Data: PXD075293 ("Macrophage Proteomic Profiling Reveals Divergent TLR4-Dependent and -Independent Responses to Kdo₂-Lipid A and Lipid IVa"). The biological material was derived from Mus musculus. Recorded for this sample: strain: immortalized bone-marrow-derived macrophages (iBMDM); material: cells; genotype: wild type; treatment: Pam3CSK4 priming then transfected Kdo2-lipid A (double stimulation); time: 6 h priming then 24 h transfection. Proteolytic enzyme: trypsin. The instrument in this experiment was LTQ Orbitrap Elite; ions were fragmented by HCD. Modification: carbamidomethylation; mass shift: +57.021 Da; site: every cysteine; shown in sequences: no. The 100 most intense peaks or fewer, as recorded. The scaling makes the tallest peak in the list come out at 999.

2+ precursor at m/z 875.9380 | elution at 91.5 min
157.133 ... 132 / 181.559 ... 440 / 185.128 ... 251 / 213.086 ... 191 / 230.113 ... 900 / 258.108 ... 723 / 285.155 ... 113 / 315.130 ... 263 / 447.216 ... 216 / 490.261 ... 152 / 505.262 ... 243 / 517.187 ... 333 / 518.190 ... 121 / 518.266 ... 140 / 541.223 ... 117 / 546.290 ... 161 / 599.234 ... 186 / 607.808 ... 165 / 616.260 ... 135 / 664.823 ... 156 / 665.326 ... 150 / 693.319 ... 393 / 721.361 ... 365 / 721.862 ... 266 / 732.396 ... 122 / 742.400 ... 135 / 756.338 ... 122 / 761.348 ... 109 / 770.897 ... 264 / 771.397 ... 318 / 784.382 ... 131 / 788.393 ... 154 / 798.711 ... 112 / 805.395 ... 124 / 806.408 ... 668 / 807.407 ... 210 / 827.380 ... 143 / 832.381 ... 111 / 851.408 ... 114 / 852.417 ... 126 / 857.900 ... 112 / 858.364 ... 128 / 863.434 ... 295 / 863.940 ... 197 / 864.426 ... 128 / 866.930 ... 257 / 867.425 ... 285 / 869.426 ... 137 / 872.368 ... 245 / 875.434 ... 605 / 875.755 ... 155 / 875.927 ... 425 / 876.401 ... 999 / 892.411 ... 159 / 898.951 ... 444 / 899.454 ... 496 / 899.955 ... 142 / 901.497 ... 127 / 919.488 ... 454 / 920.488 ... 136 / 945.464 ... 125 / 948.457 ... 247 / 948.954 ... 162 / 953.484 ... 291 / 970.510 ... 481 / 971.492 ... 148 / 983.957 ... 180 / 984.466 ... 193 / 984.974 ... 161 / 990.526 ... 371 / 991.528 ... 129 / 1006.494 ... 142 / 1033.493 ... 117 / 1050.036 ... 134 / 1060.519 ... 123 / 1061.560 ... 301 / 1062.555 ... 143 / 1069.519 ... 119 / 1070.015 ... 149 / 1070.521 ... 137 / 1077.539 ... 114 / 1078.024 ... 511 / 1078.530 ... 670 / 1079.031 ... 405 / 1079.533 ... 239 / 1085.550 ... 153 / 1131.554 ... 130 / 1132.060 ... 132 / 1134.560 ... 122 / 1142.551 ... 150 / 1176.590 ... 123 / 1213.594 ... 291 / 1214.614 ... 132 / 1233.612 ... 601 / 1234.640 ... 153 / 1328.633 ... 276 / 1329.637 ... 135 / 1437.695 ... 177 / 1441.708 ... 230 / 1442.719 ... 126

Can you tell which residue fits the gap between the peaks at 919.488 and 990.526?
Gap: 71.038 | Match: alanine (A) | Residue mass: 71.037

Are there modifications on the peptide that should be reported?
Yes, this peptide has oxidation on M12.

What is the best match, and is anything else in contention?
IAEGFGDAALIM(ox)VDNAK
Reliability: confident

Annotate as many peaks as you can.
a2 at 157.133; b2 at 185.128; int. AEG at 258.108; int. GDAA at 315.130; y4 at 447.216; a5 at 490.261; b5 at 518.266; y5 at 546.290; y6 at 693.319; b8 at 761.348; y7-H2O at 788.393; y7 at 806.408; y7 iso1 at 807.407; b9 at 832.381; p-H2O^2 at 866.930; p-H2O^2 iso1 at 867.425; y8 at 919.488; y8 iso1 at 920.488; b10 at 945.464; y9 at 990.526; y9 iso1 at 991.528; y10 at 1061.560; y10 iso1 at 1062.555; y11 at 1176.590; y12 at 1233.612; y14 at 1437.695